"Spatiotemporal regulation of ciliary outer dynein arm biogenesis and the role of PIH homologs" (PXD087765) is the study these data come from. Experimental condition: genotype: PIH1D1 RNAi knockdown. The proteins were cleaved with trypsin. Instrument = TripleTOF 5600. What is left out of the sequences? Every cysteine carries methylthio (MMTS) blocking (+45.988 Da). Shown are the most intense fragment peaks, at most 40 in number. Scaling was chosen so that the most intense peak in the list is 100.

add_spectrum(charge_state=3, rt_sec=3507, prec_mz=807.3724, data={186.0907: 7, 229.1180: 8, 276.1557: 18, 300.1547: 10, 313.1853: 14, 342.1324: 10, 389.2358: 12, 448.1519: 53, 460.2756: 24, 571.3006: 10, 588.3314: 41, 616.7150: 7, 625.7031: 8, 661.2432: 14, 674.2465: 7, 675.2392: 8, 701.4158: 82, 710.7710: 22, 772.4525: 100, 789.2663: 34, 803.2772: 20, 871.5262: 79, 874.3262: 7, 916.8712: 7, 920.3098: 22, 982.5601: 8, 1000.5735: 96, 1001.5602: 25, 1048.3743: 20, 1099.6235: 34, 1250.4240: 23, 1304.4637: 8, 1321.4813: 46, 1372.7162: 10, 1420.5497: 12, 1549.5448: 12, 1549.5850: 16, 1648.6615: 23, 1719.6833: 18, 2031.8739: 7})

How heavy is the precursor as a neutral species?
2419.095 Da, obtained as 3 × (m/z − 1.00728).

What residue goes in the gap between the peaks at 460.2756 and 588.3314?
The gap equals 128.0558 and corresponds to glutamine (Q), which has a residue mass of 128.0586.

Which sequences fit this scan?
NADM[+15.9949]PEDMQSDAVEVALQALEK - 99%

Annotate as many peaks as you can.
y_2 276.1557, y_3 389.2358, y_4 460.2756, y_5 588.3314, y_6 701.4158, y_7 772.4525, y_8 871.5262, y_9 1000.5735, y_10 1099.6235, y_13 1372.7162, b_2 186.0907, b_4 448.1519, b_6 674.2465, b_7 789.2663, b_8 920.3098, b_9 1048.3743, b_11 1250.4240, b_12 1321.4813, b_13 1420.5497, b_14 1549.5850, b_15 1648.6615, b_16 1719.6833, b_19 2031.8739, y_5-17 571.3006, y_9-18 982.5601, b_12-17 1304.4637, internal VE 229.1180, internal AVE 300.1547, internal ALQ 313.1853, internal PED 342.1324, y_9 13C 1001.5602

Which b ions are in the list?
b2, b4, b6, b7, b8, b9, b11, b12, b13, b14, b15, b16 and b19.

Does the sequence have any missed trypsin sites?
It has none.

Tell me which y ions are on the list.
y2, y3, y4, y5, y6, y7, y8, y9, y10 and y13.